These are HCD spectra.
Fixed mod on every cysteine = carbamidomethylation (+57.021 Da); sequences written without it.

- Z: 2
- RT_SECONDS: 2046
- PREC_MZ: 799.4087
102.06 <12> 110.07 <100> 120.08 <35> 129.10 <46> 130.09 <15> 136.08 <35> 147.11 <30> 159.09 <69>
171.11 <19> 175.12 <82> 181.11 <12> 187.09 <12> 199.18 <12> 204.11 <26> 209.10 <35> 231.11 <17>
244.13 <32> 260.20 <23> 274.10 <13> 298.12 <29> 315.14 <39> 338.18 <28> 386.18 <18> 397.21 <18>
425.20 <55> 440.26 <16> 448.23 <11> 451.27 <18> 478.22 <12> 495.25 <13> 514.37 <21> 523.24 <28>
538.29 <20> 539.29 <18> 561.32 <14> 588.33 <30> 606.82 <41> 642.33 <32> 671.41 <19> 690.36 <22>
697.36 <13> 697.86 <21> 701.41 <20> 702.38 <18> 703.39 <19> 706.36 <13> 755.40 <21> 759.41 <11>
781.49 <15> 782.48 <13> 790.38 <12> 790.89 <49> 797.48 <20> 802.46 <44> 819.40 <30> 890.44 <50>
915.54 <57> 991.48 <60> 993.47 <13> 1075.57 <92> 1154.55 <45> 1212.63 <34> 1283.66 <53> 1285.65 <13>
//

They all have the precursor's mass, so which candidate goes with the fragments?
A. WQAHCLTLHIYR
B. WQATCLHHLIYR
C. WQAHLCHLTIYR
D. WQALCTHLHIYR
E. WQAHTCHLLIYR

Final answer: A, WQAHCLTLHIYR. The matched b and y ions number 17 for A, 11 for B, 14 for C, 12 for D and 13 for E.

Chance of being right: 99%
Peak identities: 110.07 (Imm-H), 136.08 (Imm-Y), 159.09 (Imm-W), 175.12 (y1), 181.11 (int. AH-CO), 209.10 (int. AH), 298.12 (b2-NH3), 315.14 (b2), 338.18 (y2), 386.18 (b3), 451.27 (y3), 495.25 (a4), 523.24 (b4), 538.29 (y8++), 588.33 (y4), 606.82 (y9++), 642.33 (y10++), 697.36 (y11-H2O++), 697.86 (y11-NH3++), 701.41 (y5), 706.36 (y11++), 790.89 (p-NH3++), 802.46 (y6), 915.54 (y7), 993.47 (b8-NH3), 1075.57 (y8), 1212.63 (y9), 1283.66 (y10)
Probably mixed in: LGSGEYTAEELCIR, 2+, precursor 799.38. Ions: 171.11 (b2), 448.23 (y3), 690.36 (y5), 819.40 (y6), 890.44 (y7), 991.48 (y8), 1154.55 (y9)